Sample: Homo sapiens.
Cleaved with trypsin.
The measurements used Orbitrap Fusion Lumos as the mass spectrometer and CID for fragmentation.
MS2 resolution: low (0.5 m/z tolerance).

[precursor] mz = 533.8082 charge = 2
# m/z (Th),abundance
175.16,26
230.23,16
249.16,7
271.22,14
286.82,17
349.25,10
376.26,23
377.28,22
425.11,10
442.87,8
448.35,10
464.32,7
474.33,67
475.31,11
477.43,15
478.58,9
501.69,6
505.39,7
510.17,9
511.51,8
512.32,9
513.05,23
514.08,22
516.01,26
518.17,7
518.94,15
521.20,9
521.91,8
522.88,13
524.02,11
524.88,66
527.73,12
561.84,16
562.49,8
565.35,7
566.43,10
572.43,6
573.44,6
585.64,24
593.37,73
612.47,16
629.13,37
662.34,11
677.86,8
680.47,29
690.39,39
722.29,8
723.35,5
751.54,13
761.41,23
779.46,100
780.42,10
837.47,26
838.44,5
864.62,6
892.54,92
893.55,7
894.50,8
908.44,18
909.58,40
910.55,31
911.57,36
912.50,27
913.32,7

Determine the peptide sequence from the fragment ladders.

The precursor is at m/z 533.8082, its charge is 2+, and its neutral mass is 1065.602 Da.

Here is the y series, read from the C-terminus and starting from water plus a proton (19.018):
y1 175.16: +156.14 = R
y ion 474.33: +299.17 = a gap (could be L/I + W, in either order)
y ion 690.39: +216.06 = a gap (could be D + T, or E + S, in either order)
The last y ion falls 376.22 short of MH+, which corresponds to F with the terminal +229.16

b series, read from the N-terminus, beginning at a proton (1.007):
b1 377.28: +376.27 = F with the terminal +229.16
b2 464.32: +87.04 = S
b3 593.37: +129.05 = E
b4 680.47: +87.10 = S
b5 779.46: +98.99 = V
b6 892.54: +113.08 = L/I
How far from the last b ion to MH+ minus water? 156.06 = R

Peptide: (tmt)-FSESVLR | calculated mass: 1065.602 Da. The mass differences alone cannot distinguish L from I.

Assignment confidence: 0.99
Peak identities:
ion	m/z
b5	779.46
b6	892.54
b3	593.37
y4	474.33
precursor-H2O²⁺	524.88
y6	690.39
b4	680.47
y1	175.16
b5-H2O	761.41
b1	377.28
y2-NH3	271.22
y4+i	475.31
b4-H2O	662.34
b5+i	780.42
a1	349.25
b2	464.32
b6+i	893.55
a3	565.35
a6	864.62